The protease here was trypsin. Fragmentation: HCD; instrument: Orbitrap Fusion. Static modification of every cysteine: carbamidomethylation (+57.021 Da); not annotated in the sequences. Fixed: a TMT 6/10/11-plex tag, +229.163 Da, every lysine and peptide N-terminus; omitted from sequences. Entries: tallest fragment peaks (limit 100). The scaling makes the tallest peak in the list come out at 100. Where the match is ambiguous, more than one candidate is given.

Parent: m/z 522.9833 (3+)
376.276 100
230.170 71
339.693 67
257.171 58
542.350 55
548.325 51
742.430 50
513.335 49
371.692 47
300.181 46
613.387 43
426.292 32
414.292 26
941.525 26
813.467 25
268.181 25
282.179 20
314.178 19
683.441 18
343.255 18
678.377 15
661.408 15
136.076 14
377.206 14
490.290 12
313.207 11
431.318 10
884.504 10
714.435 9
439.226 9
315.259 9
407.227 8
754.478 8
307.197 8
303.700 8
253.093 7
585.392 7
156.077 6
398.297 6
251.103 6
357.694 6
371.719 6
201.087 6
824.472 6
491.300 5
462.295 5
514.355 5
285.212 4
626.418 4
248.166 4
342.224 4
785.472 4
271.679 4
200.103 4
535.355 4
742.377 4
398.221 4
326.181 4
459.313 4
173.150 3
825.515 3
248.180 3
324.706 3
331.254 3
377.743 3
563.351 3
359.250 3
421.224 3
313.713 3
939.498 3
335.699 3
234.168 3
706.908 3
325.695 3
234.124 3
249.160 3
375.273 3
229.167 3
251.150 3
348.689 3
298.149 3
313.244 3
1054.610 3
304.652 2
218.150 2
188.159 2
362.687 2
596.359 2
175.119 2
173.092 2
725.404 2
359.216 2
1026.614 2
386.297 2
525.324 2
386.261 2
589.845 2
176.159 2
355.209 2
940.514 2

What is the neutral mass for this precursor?
That works out to 1565.928 Da: (m/z − 1.00728) × 3.

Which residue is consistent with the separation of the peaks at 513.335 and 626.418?
Delta = 113.083; match: leucine or isoleucine (L/I) (residue mass 113.084).

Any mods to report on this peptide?
None.

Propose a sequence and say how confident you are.
- LAQAEAAGLHK (0.99)

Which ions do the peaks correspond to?
173.092 is int. AE-CO, 200.103 is int. AQ, 201.087 is int. AE, 230.170 is tag ion, 251.150 is int. LH, 257.171 is y2++, 313.713 is y3++, 315.259 is a1, 342.224 is y4++, 343.255 is b1, 359.250 is y1-NH3, 376.276 is y1, 377.743 is y5++, 386.297 is a2, 414.292 is b2, 513.335 is y2, 514.355 is a3, 525.324 is b3-NH3, 542.350 is b3, 585.392 is a4, 596.359 is b4-NH3, 613.387 is b4, 626.418 is y3, 683.441 is y4, 714.435 is a5, 725.404 is b5-NH3, 742.430 is b5, 754.478 is y5, 785.472 is a6, 813.467 is b6, 825.515 is y6, 884.504 is b7, 941.525 is b8, 1026.614 is a9, 1054.610 is b9
Further peaks fit a co-eluting peptide: M(ox)LHDYIGDK [z=3] - 490.290 is b2, 491.300 is y2, 548.325 is y3, 661.408 is y4, 742.377 is b4, 824.472 is y5, 939.498 is y6